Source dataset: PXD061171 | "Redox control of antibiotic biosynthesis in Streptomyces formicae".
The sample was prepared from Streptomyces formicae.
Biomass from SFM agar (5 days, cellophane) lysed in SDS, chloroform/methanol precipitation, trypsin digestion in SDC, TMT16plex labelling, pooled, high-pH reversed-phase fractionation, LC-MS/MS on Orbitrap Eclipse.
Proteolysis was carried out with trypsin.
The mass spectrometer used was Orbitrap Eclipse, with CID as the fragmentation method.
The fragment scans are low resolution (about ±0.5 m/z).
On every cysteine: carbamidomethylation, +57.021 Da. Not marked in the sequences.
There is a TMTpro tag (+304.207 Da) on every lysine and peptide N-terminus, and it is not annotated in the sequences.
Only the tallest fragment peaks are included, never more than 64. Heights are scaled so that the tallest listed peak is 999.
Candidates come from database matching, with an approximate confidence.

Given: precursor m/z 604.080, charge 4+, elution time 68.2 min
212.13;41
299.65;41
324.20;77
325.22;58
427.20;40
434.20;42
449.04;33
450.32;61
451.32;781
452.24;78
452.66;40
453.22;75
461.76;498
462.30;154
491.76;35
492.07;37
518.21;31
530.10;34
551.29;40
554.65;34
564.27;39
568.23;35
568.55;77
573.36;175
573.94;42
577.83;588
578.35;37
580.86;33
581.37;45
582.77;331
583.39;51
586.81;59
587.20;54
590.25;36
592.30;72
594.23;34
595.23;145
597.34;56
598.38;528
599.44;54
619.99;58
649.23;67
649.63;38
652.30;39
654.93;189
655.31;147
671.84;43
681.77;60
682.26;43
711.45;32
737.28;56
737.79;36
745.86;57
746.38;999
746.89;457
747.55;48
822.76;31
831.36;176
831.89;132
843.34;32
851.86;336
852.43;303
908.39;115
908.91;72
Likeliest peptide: RDYGAPAEPTEPNLFK [99%]
Calculated mass: 2412.2935 Da; Backbone bonds with an ion: 5 of 15; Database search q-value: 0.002; Measured neutral mass: 2412.291 Da; Order not fixed by the main ion series: R1-E8, P9-E11, P12-N13
Fragment matches:
451.32 y_1
452.24 y_1 isotope
461.76 y_5++
582.77 b_8++
598.38 y_2
599.44 y_2 isotope
746.38 b_11++
851.86 b_13++
908.39 b_14++